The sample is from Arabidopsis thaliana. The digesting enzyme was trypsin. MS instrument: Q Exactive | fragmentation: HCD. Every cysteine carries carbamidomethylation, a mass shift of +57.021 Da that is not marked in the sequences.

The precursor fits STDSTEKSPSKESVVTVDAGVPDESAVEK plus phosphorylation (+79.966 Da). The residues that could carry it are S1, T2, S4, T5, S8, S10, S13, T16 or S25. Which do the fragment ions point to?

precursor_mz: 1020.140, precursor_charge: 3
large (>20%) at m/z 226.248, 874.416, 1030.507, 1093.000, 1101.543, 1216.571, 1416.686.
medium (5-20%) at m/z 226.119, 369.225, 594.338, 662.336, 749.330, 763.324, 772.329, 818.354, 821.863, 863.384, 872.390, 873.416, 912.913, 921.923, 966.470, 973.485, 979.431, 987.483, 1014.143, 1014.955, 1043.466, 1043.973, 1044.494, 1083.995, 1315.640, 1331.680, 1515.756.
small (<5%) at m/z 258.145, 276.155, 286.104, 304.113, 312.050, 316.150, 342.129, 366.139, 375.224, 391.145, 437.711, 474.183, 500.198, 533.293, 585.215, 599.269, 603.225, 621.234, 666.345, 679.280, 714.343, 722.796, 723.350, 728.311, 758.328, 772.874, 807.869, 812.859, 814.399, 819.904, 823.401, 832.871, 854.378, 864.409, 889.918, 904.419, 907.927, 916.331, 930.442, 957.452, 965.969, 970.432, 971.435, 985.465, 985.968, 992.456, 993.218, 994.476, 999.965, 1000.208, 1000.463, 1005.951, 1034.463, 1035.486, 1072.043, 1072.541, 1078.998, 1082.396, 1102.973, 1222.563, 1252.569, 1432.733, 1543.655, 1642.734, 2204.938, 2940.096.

For b8 at 916.331 and y21++ at 1072.043, S8 gives a match and placement on S10 gives none. Supporting ion data: b6 at 621.234 and b7 at 749.330. Fit: S8, not T5. Supporting ion data: b4 at 391.145, b6 at 621.234 and b7 at 749.330. Fit: S8, not S4. Assigned site S8: STDSTEKS(ph)PSKESVVTVDAGVPDESAVEK.

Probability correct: 99%
Marked peaks: {"276.155": "y2", "375.224": "y3", "533.293": "y5", "662.336": "y6", "874.416": "y8", "437.711": "y8++", "973.485": "y9", "1030.507": "y10", "1101.543": "y11", "1216.571": "y12", "1315.640": "y13", "1416.686": "y14", "1515.756": "y15", "1072.043": "y21++", "304.113": "b3", "391.145": "b4", "621.234": "b6", "749.330": "b7", "916.331": "b8", "679.280": "b12++", "722.796": "b13++", "1543.655": "b14", "772.329": "b14++", "1642.734": "b15", "821.863": "b15++", "872.390": "b16++", "921.923": "b17++", "979.431": "b18++", "1014.955": "b19++", "1043.466": "b20++", "1093.000": "b21++", "258.145": "y2-H2O", "286.104": "b3-H2O", "474.183": "b5-H2O", "603.225": "b6-H2O", "818.354": "b8-H3PO4", "1082.396": "b10-H2O", "763.324": "b14-H2O++", "772.874": "b15-H3PO4++", "812.859": "b15-H2O++", "823.401": "b16-H3PO4++", "863.384": "b16-H2O++", "912.913": "b17-H2O++", "930.442": "b18-H3PO4++", "970.432": "b18-H2O++", "965.969": "b19-H3PO4++", "1005.951": "b19-H2O++", "994.476": "b20-H3PO4++", "1034.463": "b20-H2O++", "1083.995": "b21-H2O++", "987.483": "prec-H3PO4+++", "1014.143": "prec-H2O+++", "316.150": "internal ESV", "342.129": "internal PDE", "500.198": "internal PDESA", "599.269": "internal PDESAV", "966.470": "b19-H3PO4++ isotope", "1043.973": "b20++ isotope", "1072.541": "y21++ isotope"}